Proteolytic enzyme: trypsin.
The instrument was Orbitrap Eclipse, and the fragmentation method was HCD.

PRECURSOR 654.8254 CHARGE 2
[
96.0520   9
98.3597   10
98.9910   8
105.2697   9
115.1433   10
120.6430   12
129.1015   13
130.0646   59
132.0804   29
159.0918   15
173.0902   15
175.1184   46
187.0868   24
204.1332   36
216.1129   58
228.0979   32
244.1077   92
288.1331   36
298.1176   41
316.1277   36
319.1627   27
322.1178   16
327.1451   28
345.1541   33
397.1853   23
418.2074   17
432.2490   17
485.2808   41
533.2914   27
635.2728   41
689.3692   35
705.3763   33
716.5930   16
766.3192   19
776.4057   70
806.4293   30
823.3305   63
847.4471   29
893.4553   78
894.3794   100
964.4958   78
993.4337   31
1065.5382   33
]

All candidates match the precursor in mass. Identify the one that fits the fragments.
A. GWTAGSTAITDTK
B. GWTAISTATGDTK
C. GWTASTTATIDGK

It is C, GWTASTTATIDGK.

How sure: very strong
Explained peaks:
- 204.1332: y2+ +GK
- 319.1627: y3+ +D
- 432.2490: y4+ +I
- 533.2914: y5+ +T
- 705.3763: y7+ +TA
- 806.4293: y8+ +T
- 893.4553: y9+ +S
- 964.4958: y10+ +A
- 1065.5382: y11+ +T
- 244.1077: b2+ +GW
- 345.1541: b3+ +T
- 129.1015: y1-H2O+
- 327.1451: b3-H2O+
- 216.1129: a2+
- 159.0918: W immonium